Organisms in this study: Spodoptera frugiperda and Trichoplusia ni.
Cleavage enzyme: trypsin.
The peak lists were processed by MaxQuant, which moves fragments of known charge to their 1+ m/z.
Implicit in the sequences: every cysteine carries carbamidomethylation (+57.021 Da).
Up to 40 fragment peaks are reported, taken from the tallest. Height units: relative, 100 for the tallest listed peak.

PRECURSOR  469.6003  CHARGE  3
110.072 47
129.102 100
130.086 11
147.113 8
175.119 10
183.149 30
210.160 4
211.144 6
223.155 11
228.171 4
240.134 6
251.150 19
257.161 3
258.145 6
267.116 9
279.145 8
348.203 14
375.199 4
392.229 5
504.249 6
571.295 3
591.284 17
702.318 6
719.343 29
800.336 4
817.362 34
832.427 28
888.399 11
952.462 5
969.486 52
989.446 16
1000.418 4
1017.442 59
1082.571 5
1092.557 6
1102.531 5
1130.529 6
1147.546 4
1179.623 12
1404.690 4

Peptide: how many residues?
The peptide has 12 residues.

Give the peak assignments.
969.486 y(8); 110.072 H immonium; 719.343 y(6); 832.427 y(7); 591.284 y(5); 348.203 internal PIH; 1179.623 y(10); 175.119 y(1); 504.249 y(4); 702.318 y(6)-NH3; 211.144 b(2)-NH3; 1082.571 y(9); 952.462 y(8)-NH3; 210.160 b(2)-H2O; 228.171 b(2)

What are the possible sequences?
KVPIHLQSSQNR (0.99)

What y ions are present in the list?
y1, y4, y5, y6, y7, y8, y9 and y10.

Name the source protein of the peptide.
dihydropyrimidinase (LOC126911597, A0A9R0DY81, Spodoptera frugiperda), residues 8 to 19; number of other genes with the same peptide: 1.

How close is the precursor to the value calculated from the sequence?
That is an error of +0.1 ppm, since the calculated m/z is 469.6003.

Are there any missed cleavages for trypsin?
1 skipped, after K1.